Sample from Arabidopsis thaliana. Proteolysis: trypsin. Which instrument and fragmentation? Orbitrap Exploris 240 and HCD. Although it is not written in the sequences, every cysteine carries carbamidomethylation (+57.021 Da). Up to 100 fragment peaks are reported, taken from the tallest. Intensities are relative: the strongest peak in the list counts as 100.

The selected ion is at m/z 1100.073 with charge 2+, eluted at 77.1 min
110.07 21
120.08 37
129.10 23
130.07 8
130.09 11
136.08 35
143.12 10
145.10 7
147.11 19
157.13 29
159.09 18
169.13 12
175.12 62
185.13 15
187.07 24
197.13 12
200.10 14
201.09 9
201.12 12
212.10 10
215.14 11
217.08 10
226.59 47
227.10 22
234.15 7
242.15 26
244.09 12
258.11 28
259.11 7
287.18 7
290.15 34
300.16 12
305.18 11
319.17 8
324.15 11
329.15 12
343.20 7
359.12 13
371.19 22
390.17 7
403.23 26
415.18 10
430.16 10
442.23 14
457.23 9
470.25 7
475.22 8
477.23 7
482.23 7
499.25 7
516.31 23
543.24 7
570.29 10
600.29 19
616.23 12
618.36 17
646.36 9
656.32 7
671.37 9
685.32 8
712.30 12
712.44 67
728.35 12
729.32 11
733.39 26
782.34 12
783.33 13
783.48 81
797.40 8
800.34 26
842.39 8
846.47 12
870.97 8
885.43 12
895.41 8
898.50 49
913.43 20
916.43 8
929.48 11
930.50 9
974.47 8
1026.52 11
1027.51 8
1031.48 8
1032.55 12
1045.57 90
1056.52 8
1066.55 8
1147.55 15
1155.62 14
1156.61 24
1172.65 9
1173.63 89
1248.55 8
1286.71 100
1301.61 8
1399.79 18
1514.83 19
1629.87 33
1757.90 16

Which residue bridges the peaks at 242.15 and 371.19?
The spacing comes out at 129.04. That corresponds to glutamate (E), residue mass 129.04.

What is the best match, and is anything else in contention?
ALGEAQDDILQFDAPVLIN(+0.98)R, 0.99

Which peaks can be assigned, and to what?
120.08 imm. F
157.13 a2
169.13 internal-PV-CO
175.12 y1
185.13 b2
187.07 internal-GE
197.13 internal-PV
200.10 internal-AQ
201.09 internal-EA
242.15 b3
244.09 internal-QD
258.11 internal-GEA
290.15 y2
300.16 internal-LGE
329.15 internal-EAQ
343.20 a4
359.12 internal-QDD
371.19 b4
403.23 y3
430.16 internal-AQDD
442.23 b5
457.23 internal-DDIL
516.31 y4
570.29 b6
685.32 b7
712.44 y6
782.34 b8-H2O
783.33 b8-NH3
783.48 y7
800.34 b8
885.43 a9
895.41 b9-H2O
898.50 y8
913.43 b9
1026.52 b10
1045.57 y9
1155.62 y10-H2O
1156.61 y10-NH3
1173.63 y10
1286.71 y11
1399.79 y12
1514.83 y13
1629.87 y14
1757.90 y15

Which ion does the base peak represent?
The peak at m/z 1286.71 is the ion y11, which here means the last 11 residues (LQFDAPVLINR), charge 1+.

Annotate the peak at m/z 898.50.
mz=898.50; ion=y8; description=the last 8 residues (DAPVLINR), charge 1+

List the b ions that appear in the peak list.
b2, b3, b4, b5, b6, b7, b8, b9 and b10.

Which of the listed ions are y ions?
y1, y2, y3, y4, y6, y7, y8, y9, y10, y11, y12, y13, y14 and y15.